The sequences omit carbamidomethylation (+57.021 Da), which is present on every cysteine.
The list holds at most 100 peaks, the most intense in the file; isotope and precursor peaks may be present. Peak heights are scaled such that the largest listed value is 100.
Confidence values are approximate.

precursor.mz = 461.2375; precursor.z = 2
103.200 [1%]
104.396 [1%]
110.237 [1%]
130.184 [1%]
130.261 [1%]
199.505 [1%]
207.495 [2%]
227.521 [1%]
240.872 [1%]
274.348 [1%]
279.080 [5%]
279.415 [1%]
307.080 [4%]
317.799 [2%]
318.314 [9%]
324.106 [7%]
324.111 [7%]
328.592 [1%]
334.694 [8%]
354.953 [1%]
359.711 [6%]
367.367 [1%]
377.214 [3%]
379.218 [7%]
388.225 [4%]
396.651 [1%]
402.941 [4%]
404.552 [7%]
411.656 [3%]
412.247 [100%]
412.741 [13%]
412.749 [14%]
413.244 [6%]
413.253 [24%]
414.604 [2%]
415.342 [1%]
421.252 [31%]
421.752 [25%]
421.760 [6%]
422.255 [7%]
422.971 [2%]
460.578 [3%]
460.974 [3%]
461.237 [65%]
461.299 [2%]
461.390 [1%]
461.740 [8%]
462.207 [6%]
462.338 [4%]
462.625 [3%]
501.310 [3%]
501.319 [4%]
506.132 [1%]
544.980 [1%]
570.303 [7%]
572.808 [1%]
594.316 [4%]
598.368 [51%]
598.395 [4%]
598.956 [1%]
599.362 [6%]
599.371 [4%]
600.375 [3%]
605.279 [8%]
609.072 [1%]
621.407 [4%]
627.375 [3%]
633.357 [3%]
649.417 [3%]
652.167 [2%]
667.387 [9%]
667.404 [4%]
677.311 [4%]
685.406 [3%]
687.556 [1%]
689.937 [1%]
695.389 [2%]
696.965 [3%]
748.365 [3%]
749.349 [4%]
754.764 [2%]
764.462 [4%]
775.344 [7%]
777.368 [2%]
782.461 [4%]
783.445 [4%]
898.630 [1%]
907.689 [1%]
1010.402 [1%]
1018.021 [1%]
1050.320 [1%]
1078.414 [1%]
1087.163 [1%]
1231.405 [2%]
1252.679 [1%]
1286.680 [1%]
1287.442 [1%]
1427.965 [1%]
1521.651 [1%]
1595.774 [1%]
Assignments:
  307.080 b2-NH3
  324.106 b2
  388.225 y4
  412.247 precursor-H3PO4++
  412.749 precursor-H3PO4++ 13C
  461.237 precursor++
  461.740 precursor++ 13C
  501.310 y5
  598.368 y6
  605.279 b5
  667.387 y7-H3PO4
Peptide matches:
1. RS[Phospho]PLAAAR | 0.98
Modified residues: phosphorylation on S2 | Monoisotopic mass: 920.4593 Da | Matched intensity: 45% | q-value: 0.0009 | Taxon: Homo sapiens | Order not fixed by the main ion series: R1-S2, A6-R8

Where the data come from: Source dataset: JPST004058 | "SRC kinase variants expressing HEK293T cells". The sample comes from Homo sapiens. Conditions of this sample: strain: HEK293T; material: cell lysate; extract: TiO2 phosphopeptide enrichment. Digestion of the proteins employed trypsin.